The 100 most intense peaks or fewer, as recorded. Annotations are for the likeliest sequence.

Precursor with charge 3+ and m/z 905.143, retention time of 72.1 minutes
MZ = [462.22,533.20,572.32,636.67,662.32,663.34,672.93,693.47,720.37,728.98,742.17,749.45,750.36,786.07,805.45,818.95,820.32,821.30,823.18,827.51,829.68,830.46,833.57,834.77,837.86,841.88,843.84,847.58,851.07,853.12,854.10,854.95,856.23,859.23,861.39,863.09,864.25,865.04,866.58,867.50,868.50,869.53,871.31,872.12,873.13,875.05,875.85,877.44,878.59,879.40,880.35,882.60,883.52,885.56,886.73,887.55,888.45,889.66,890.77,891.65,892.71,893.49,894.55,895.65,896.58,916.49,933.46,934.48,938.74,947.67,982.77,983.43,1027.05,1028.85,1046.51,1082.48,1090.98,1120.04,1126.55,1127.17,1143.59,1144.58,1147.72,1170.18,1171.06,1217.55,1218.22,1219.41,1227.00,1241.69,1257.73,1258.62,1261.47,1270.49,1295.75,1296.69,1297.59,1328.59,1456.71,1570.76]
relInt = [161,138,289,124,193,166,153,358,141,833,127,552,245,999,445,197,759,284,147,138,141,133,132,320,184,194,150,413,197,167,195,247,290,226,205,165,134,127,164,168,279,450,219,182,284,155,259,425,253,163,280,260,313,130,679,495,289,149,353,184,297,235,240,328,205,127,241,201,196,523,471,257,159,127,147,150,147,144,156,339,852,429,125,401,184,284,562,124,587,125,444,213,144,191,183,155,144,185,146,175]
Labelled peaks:
462.22: y4
533.20: y5
662.32: y6
749.45: y7
820.32: y8
933.46: y9
1046.51: y10
1143.59: y11
1257.73: y12
1328.59: y13
982.77: y20^2
894.55: b9
693.47: b14^2
1456.71: b15
728.98: b15^2
1570.76: b16
834.77: b17^2
890.77: b18^2
947.67: b19^2
1170.18: b24^2
1227.00: b25^2
1270.49: b26^2
916.49: y9-NH3
821.30: y8 13C
1258.62: y12 13C
Candidate peptides:
1. LLDALHSSGYSGALANPLIASEASISR: 99%
Calculated mass: 2712.4083 Da
Matched intensity: 34%
Backbone bonds with an ion: 15 of 26
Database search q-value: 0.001
Observed mass: 2712.407 Da
Cleavage: one end was not made by the enzyme

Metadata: The peptides come from proteins digested with trypsin. Peptides were fragmented with CID. The fragment scans are low resolution (about ±0.5 m/z).